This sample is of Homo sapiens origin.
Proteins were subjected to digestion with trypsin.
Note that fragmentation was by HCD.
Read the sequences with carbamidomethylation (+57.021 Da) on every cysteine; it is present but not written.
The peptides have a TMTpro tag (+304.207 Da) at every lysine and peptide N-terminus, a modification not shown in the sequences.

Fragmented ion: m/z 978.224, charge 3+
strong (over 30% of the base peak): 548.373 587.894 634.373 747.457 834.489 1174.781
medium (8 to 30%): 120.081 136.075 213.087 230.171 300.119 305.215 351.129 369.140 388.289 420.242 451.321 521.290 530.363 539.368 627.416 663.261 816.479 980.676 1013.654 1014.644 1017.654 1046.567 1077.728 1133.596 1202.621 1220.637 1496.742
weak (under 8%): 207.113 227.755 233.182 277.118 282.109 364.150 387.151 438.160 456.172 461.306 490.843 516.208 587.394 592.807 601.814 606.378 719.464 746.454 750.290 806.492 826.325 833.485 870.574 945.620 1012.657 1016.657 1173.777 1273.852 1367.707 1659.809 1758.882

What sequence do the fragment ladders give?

The precursor's neutral mass is 2931.650 Da, given m/z 978.224 and charge 3+.

For the y series, read from the C-terminus and start from water plus a proton (19.018):
y1 451.321: +432.303 = K(+304.21)
y2 548.373: +97.052 = P
y3 980.676: +432.303 = K(+304.21)
y4 1077.728: +97.052 = P
y5 1174.781: +97.053 = P
y6 1273.852: +99.071 = V
End of the y ladder to MH+: 1658.81 = a gap of unknown composition

b ions in order from the N-terminus, measured from a proton (1.007):
b1 420.242: +419.235 = D with the terminal +304.21
b2 521.290: +101.048 = T
b3 634.373: +113.083 = L/I
b4 747.457: +113.084 = L/I
b5 834.489: +87.032 = S
b7 1046.567: +212.078 = possibly D + P (order not shown)
b8 1133.596: +87.029 = S
b9 1220.637: +87.041 = S
b10 1367.707: +147.070 = F
b11 1496.742: +129.035 = E
b12 1659.809: +163.067 = Y
b13 1758.882: +99.073 = V

These singly charged ions give only part of the sequence: DTLLS{212.078}SSFEYVPPKPK. Mass does not tell L from I, so L stands for either.

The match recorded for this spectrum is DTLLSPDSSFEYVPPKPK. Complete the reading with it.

PD weighs 212.080, for the gap of 212.078.
Peptide mass: 2931.642 Da (calculated).

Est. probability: 99%
Ions assigned: 451.321: y1, 548.373: y2, 980.676: y3, 490.843: y3 2+, 1077.728: y4, 539.368: y4 2+, 1174.781: y5, 587.894: y5 2+, 1273.852: y6, 420.242: b1, 521.290: b2, 634.373: b3, 747.457: b4, 834.489: b5, 1046.567: b7, 1133.596: b8, 1220.637: b9, 1367.707: b10, 1496.742: b11, 1659.809: b12, 1758.882: b13, 530.363: y2-H2O, 816.479: b5-H2O, 1202.621: b9-H2O, 606.378: a3, 719.464: a4, 806.492: a5, 213.087: internal-PD, 277.118: internal-FE, 282.109: internal-SPD-H2O, 300.119: internal-SPD, 364.150: internal-SFE, 387.151: internal-SPDS, 627.416: internal-PPK, 663.261: internal-PDSSFE, 120.081: imm. F, 136.075: imm. Y, 305.215: tag ion